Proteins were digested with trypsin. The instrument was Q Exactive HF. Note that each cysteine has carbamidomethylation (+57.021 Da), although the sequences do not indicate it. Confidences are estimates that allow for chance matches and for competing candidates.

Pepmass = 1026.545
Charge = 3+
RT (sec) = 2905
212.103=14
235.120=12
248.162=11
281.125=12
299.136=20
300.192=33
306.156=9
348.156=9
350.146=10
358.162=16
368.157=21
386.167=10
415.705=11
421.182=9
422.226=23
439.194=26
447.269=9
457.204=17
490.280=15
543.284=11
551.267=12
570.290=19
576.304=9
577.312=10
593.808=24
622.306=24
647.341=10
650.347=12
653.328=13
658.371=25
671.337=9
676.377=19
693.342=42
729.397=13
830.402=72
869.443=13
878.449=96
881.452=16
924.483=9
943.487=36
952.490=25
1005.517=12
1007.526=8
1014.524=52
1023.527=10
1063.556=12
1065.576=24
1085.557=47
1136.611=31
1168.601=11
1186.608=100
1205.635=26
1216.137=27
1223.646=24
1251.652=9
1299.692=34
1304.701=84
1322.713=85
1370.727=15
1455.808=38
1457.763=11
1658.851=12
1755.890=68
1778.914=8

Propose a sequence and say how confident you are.
- SIVFEAPHALASVPGGSSAITAALHAAESSTK [0.99]

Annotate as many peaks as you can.
internal PGG 212.103; internal PH 235.120; y2 248.162; internal PGGS 299.136; b3 300.192; internal APH 306.156; internal FEA 348.156; internal PGGSS 386.167; y8++ 415.705; y4 422.226; internal PGGSSA 457.204; internal PHALA 490.280; y11++ 543.284; y5 551.267; b5 576.304; internal PHALAS 577.312; y12++ 593.808; y6 622.306; b6 647.341; y13++ 650.347; y7 693.342; y8 830.402; y19-H2O++ 869.443; y19++ 878.449; b8 881.452; y9 943.487; b9 952.490; y10 1014.524; y23++ 1063.556; b10 1065.576; y11 1085.557; b11 1136.611; y12-H2O 1168.601; y12 1186.608; b12-H2O 1205.635; y26++ 1216.137; b12 1223.646; y27++ 1251.652; y13 1299.692; b13-H2O 1304.701; b13 1322.713; y14 1370.727; y15 1457.763; y18 1658.851; y19 1755.890; b19 1778.914

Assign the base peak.
m/z 1186.608 is due to y12, that is, the last 12 residues (TAALHAAESSTK), charge 1+.

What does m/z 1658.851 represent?
m/z 1658.851 is assigned as y18, that is, the last 18 residues (GGSSAITAALHAAESSTK), charge 1+.